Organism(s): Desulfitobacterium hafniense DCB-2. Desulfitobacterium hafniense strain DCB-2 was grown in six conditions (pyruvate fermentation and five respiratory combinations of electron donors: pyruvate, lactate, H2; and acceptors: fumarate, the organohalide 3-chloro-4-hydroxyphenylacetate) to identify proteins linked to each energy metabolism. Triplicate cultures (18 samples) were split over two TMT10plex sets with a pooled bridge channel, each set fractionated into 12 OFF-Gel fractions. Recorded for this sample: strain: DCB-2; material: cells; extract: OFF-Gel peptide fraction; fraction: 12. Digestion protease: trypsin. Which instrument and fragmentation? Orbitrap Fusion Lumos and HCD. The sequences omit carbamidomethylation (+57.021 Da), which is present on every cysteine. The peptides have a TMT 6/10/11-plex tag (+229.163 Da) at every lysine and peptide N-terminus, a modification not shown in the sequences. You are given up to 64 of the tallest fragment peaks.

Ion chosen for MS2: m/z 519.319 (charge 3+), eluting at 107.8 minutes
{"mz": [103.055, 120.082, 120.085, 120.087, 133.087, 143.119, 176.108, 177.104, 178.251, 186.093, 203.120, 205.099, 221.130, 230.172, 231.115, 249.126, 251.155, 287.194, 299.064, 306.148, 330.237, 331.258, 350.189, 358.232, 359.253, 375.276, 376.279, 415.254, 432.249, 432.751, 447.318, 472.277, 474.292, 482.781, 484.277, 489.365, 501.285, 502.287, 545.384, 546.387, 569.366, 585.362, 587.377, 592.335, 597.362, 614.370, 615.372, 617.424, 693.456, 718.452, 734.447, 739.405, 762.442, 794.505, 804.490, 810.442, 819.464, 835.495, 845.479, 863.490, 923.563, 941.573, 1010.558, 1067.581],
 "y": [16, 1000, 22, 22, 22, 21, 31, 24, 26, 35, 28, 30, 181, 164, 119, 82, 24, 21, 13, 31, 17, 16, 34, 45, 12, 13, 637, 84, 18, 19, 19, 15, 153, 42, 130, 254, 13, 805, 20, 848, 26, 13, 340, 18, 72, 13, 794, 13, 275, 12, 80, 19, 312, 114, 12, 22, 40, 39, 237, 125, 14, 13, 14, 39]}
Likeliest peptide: GAGSIFTFGIK (confidence 0.99)
Mods: only the fixed ones; Theoretical neutral mass: 1554.9176 Da; Share of listed intensity explained: 92%; Bond coverage: 10 of 10; Organism: Desulfitobacterium hafniense; Order not shown by the fragments: none
Annotated peaks:
* 120.082 = imm. F
* 177.104 = internal FG-28
* 205.099 = internal FG
* 221.130 = internal FT-28
* 230.172 = whole tag
* 231.115 = internal FT-18
* 249.126 = internal FT
* 287.194 = b1
* 306.148 = internal TFG
* 330.237 = a2
* 358.232 = b2
* 359.253 = y1-17
* 376.279 = y1
* 415.254 = b3
* 474.292 = a4
* 484.277 = b4-18
* 489.365 = y2
* 502.287 = b4
* 546.387 = y3
* 587.377 = a5
* 597.362 = b5-18
* 615.372 = b5
* 693.456 = y4
* 734.447 = a6
* 762.442 = b6
* 794.505 = y5
* 835.495 = a7
* 845.479 = b7-18
* 863.490 = b7
* 923.563 = y6-18
* 941.573 = y6
* 1010.558 = b8
* 1067.581 = b9